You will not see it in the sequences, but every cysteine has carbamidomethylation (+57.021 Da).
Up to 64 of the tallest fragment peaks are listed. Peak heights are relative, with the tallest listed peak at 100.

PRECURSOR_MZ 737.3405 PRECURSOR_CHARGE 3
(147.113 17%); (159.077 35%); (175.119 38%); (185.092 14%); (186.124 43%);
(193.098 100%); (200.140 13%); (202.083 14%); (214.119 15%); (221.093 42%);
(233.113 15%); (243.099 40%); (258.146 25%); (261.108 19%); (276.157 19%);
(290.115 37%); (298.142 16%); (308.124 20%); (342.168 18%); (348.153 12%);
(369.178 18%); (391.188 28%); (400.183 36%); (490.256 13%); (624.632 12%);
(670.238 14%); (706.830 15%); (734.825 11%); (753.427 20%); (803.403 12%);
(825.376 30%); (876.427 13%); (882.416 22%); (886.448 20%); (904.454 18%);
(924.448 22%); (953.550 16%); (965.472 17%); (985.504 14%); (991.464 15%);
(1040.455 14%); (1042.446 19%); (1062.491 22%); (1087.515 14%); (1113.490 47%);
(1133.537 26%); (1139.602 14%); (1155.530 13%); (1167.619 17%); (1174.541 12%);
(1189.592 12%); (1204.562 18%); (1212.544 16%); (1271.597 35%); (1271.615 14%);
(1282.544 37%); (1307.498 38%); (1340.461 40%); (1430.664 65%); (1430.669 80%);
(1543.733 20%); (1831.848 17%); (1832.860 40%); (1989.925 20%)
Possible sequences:
* GYSASSNLPEAAADEEKVDEK (firm, 99%)
PTMs: none
Molecular formula: C92H144N24O39
Calculated monoisotopic mass: 2209.0023 Da
Error: -1.2 ppm
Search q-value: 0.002
Peaks accounted for: 147.113 is y1, 193.098 is a2, 214.119 is int. AAA, 221.093 is b2, 258.146 is y2-H2O, 276.157 is y2, 290.115 is b3-H2O, 298.142 is int. PEA, 308.124 is b3, 369.178 is int. PEAA, 391.188 is y3, 490.256 is y4, 706.830 is y13-H2O++, 876.427 is y7, 991.464 is y8, 1062.491 is y9, 1133.537 is y10, 1204.562 is y11, 1430.664 is y13, 1543.733 is y14, 1831.848 is y17, 1989.925 is y19

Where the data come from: Sampled organism(s): Arabidopsis thaliana. The protease used was trypsin. MS2 fragmentation method: HCD.